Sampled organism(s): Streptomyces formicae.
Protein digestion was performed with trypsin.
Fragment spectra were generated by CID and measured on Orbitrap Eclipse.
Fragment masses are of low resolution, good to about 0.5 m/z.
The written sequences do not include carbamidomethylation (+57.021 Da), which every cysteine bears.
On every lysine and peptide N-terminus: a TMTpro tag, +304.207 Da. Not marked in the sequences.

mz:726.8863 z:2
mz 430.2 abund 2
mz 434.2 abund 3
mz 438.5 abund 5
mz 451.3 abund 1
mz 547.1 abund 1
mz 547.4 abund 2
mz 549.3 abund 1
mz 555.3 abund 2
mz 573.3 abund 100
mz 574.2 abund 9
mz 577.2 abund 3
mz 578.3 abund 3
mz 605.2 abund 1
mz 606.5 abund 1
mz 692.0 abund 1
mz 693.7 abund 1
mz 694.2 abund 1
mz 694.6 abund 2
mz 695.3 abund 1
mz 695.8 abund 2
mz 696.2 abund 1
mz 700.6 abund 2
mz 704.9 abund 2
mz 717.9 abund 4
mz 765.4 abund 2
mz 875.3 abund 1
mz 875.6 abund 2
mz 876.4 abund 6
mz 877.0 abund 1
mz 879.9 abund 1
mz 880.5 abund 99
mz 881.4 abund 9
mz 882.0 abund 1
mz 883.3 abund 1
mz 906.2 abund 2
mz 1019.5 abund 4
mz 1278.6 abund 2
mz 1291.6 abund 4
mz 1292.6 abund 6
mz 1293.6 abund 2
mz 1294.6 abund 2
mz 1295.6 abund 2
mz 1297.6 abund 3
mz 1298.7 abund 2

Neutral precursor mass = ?
It comes to 1451.758 Da, via (m/z − 1.00728) × 2.

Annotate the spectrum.
573.3 y5, 1019.5 y9, 434.2 b1 +E, 880.5 b5, 1278.6 b9, 555.3 y5-H2O, 717.9 p-H2O++, 574.2 y5 iso1, 881.4 b5 iso1

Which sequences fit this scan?
ELFADPATER
ID confidence: 99%

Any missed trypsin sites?
None present.